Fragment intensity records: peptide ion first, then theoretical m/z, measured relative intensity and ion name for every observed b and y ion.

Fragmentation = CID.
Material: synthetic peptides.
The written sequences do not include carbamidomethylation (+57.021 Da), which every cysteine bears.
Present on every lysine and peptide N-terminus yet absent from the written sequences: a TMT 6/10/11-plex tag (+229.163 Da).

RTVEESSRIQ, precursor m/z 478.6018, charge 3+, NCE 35
[193.639, 8] (b1++)
[208.634, 4] (y3++)
[244.163, 20] (b2++)
[252.150, 10] (y4++)
[293.697, 8] (b3++)
[295.666, 4] (y5++)
[358.219, 80] (b4++)
[360.188, 4] (y6++)
[386.271, 12] (b1)
[416.262, 40] (y3)
[422.740, 76] (b5++)
[424.709, 6] (y7++)
[466.256, 48] (b6++)
[474.243, 2] (y8++)
[487.319, 10] (b2)
[503.294, 50] (y4)
[509.772, 100] (b7++)
[524.767, 4] (y9++)
[586.387, 8] (b3)
[587.823, 6] (b8++)
[590.326, 100] (y5)
[644.365, 4] (b9++)
[715.430, 6] (b4)
[719.368, 56] (y6)
[844.473, 4] (b5)
[848.411, 14] (y7)
[947.479, 10] (y8)
[1018.537, 14] (b7)
[1048.527, 4] (y9)

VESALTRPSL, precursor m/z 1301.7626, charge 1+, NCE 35
[458.281, 11] (b2)
[472.288, 3] (y4)
[545.313, 17] (b3)
[573.336, 4] (y5)
[616.350, 38] (b4)
[686.420, 5] (y6)
[729.434, 49] (b5)
[757.457, 8] (y7)
[830.482, 33] (b6)
[844.489, 100] (y8)
[973.531, 5] (y9)
[986.583, 76] (b7)
[1083.636, 2] (b8)
[1170.668, 47] (b9)

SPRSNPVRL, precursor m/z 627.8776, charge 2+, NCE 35
[288.203, 1] (y2)
[317.202, 3] (b1)
[386.219, 1] (b5++)
[469.780, 6] (y8++)
[484.324, 10] (y4)
[562.330, 100] (b8++)
[570.356, 4] (b3)
[598.367, 8] (y5)
[657.388, 1] (b4)
[685.399, 4] (y6)
[771.431, 5] (b5)
[938.553, 2] (y8)
[967.552, 4] (b7)

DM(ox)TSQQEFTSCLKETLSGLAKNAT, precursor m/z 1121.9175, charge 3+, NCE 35
[345.197, 10] (b1)
[662.403, 20] (y4)
[733.441, 20] (y5)
[846.009, 10] (y12++)
[846.525, 20] (y6)
[902.551, 10] (y13++)
[903.546, 40] (y7)
[982.566, 20] (y14++)
[990.578, 60] (y8)
[1016.000, 20] (b13++)
[1026.082, 50] (y15++)
[1065.472, 20] (b7)
[1076.606, 30] (y16++)
[1080.521, 100] (b14++)
[1103.662, 40] (y9)
[1150.140, 20] (y17++)
[1187.587, 30] (b16++)
[1204.710, 40] (y10)
[1214.661, 20] (y18++)
[1231.103, 20] (b17++)
[1259.614, 10] (b18++)
[1278.691, 20] (y19++)
[1316.156, 20] (b19++)
[1333.752, 30] (y11)
[1342.720, 10] (y20++)
[1351.675, 20] (b20++)
[1386.236, 30] (y21++)
[1436.760, 20] (y22++)
[1510.278, 20] (y23++)

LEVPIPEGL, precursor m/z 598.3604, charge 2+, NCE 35
[415.219, 91] (y4)
[571.365, 8] (b3)
[625.356, 6] (y6)
[781.502, 100] (b5)
[1007.597, 2] (b7)

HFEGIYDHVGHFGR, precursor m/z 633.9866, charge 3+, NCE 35
[232.140, 3] (y2)
[257.652, 2] (b2++)
[258.638, 1] (y4++)
[322.174, 2] (b3++)
[336.682, 4] (y6++)
[350.684, 10] (b4++)
[367.229, 6] (b1)
[379.209, 6] (y3)
[405.212, 17] (y7++)
[407.226, 14] (b5++)
[462.725, 8] (y8++)
[488.758, 5] (b6++)
[514.298, 6] (b2)
[516.268, 12] (y4)
[544.257, 16] (y9++)
[546.272, 13] (b7++)
[573.289, 100] (y5)
[600.799, 55] (y10++)
[614.801, 51] (b8++)
[643.340, 13] (b3)
[664.335, 26] (b9++)
[672.358, 37] (y6)
[692.846, 16] (b10++)
[693.831, 7] (y12++)
[700.362, 12] (b4)
[761.375, 9] (b11++)
[767.365, 7] (y13++)
[809.417, 13] (y7)
[813.446, 21] (b5)
[834.910, 5] (b12++)
[863.420, 24] (b13++)
[924.443, 10] (y8)
[976.509, 8] (b6)
[1087.507, 33] (y9)
[1091.536, 39] (b7)
[1228.595, 1] (b8)

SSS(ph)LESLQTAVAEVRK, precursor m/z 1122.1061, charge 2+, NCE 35
[376.276, 17] (y1)
[404.234, 3] (b2)
[532.377, 9] (y2)
[571.233, 3] (b3)
[615.872, 3] (y9++)
[631.445, 33] (y3)
[672.414, 2] (y10++)
[684.317, 3] (b4)
[715.930, 23] (y11++)
[760.488, 14] (y4)
[780.451, 6] (y12++)
[813.359, 16] (b5)
[831.525, 30] (y5)
[836.993, 5] (y13++)
[900.391, 5] (b6)
[920.493, 100] (y14++)
[930.593, 16] (y6)
[934.472, 19] (b15++)
[964.009, 6] (y15++)
[1001.630, 21] (y7)
[1013.475, 6] (b7)
[1102.678, 17] (y8)
[1141.534, 5] (b8)
[1230.737, 16] (y9)
[1313.619, 5] (b10)
[1343.821, 11] (y10)
[1412.687, 15] (b11)
[1430.853, 36] (y11)
[1483.724, 6] (b12)
[1559.895, 12] (y12)
[1612.767, 6] (b13)
[1672.979, 11] (y13)
[1711.835, 1] (b14)
[1839.978, 1] (y14)
[1867.936, 6] (b15)

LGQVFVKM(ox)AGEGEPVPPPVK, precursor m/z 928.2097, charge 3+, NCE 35
[335.228, 3] (y4++)
[376.276, 9] (y1)
[383.755, 12] (y5++)
[528.334, 3] (b3)
[572.397, 17] (y3)
[615.902, 5] (b7++)
[627.403, 3] (b4)
[669.450, 16] (y4)
[689.420, 3] (b8++)
[724.939, 2] (b9++)
[753.449, 2] (b10++)
[766.502, 100] (y5)
[774.471, 3] (b5)
[817.971, 9] (b11++)
[846.481, 7] (b12++)
[865.571, 7] (y6)
[873.540, 5] (b6)
[911.003, 59] (b13++)
[959.529, 10] (b14++)
[962.624, 29] (y7)
[1009.063, 72] (b15++)
[1057.590, 2] (b16++)
[1078.613, 3] (y16++)
[1128.147, 2] (y17++)
[1148.688, 7] (y9)
[1220.687, 2] (y19++)
[1230.797, 2] (b7)
[1277.730, 2] (y10)
[1334.752, 2] (y11)

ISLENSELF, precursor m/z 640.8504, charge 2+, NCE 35
[279.170, 20] (y2)
[343.254, 3] (b1)
[495.245, 3] (y4)
[543.370, 6] (b3)
[609.288, 6] (y5)
[672.413, 6] (b4)
[786.456, 9] (b5)
[873.488, 6] (b6)
[1002.531, 100] (b7)
[1115.615, 9] (b8)